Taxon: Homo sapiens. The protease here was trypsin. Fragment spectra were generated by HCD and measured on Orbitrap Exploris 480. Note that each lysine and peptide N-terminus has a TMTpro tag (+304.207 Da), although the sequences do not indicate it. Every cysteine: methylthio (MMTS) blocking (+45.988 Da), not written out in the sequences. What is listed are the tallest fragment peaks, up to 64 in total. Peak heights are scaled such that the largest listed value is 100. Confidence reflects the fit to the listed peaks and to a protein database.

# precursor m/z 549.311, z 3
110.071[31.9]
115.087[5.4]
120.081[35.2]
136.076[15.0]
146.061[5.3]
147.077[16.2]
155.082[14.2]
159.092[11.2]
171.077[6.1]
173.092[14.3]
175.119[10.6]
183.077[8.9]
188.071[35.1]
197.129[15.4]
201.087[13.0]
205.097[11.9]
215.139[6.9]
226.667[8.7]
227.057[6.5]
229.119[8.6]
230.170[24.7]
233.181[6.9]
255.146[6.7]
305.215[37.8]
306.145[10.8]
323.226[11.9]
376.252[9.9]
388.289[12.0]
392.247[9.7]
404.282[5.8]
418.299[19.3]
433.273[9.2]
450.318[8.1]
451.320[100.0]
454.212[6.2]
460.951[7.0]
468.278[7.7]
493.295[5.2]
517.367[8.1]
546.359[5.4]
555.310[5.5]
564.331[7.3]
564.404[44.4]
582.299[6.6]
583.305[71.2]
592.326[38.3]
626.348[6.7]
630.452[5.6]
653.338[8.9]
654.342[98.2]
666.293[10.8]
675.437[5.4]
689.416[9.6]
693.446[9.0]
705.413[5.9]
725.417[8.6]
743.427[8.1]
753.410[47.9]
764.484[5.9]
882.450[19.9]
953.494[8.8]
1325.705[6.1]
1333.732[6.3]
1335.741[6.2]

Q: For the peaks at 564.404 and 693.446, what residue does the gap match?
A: Measured gap 129.042 versus residue mass 129.043: a match to glutamate (E).

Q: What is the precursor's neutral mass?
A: Result 1644.911 Da; calc: (m/z − 1.00728) × 3.

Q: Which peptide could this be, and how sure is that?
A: YDAVEAELK (0.99)

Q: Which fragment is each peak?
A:
m/z 136.076: immonium Y
m/z 173.092: internal EA-CO
m/z 183.077: internal EA-H2O
m/z 201.087: internal EA
m/z 229.119: internal VE
m/z 305.215: intact tag
m/z 451.320: y_1
m/z 468.278: b_1
m/z 555.310: a_2
m/z 564.404: y_2
m/z 583.305: b_2
m/z 626.348: a_3
m/z 654.342: b_3
m/z 675.437: y_3-H2O
m/z 693.446: y_3
m/z 725.417: a_4
m/z 753.410: b_4
m/z 764.484: y_4
m/z 882.450: b_5
m/z 953.494: b_6

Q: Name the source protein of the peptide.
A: Protein FAM50A (FAM50A, Q14320), residues 53 to 61; it is shared, with other genes numbering 1.

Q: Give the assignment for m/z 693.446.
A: m/z 693.446 is due to y_3, that is, the last 3 residues (ELK), charge 1+.

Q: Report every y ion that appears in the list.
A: y1, y2, y3 and y4.

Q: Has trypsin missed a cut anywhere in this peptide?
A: No missed sites.